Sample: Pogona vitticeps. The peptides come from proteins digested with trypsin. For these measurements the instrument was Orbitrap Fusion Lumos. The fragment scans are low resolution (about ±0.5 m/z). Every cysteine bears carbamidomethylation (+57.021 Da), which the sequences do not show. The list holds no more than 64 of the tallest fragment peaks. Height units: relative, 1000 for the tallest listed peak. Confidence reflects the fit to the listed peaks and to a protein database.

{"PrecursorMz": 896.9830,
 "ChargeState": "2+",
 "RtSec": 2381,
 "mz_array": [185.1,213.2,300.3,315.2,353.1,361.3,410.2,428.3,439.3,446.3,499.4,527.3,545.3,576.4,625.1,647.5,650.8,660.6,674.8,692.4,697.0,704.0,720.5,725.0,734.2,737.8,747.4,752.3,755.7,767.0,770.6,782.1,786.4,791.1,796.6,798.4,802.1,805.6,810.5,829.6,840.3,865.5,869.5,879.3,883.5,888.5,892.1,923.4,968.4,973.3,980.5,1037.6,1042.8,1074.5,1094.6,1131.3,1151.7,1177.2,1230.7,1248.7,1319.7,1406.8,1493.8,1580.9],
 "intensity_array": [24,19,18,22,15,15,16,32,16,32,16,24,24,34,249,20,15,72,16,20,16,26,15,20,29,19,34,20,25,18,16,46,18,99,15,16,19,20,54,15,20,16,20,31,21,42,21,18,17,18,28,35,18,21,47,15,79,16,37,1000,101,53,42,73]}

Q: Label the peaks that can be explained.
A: 361.3 -> y3 +SVR, 576.4 -> y5 +SK, 647.5 -> y6 +A, 810.5 -> y7 +Y, 980.5 -> y9 +GI, 1037.6 -> y10 +G, 1094.6 -> y11 +G, 1151.7 -> y12 +G, 1248.7 -> y13 +P, 625.1 -> y13^2+, 1319.7 -> y14 +A, 660.6 -> y14^2+, 1406.8 -> y15 +S, 704.0 -> y15^2+, 1493.8 -> y16 +S, 747.4 -> y16^2+, 1580.9 -> y17 +S, 791.1 -> y17^2+, 545.3 -> b6, 1230.7 -> y13-H2O, 782.1 -> y17-H2O^2+, 527.3 -> b6-H2O, 185.1 -> a2, 446.3 -> a5

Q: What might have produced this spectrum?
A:
1) LVSSSAPGGGGIYASKSVR | very strong

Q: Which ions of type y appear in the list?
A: y3, y5, y6, y7, y9, y10, y11, y12, y13, y14, y15, y16 and y17.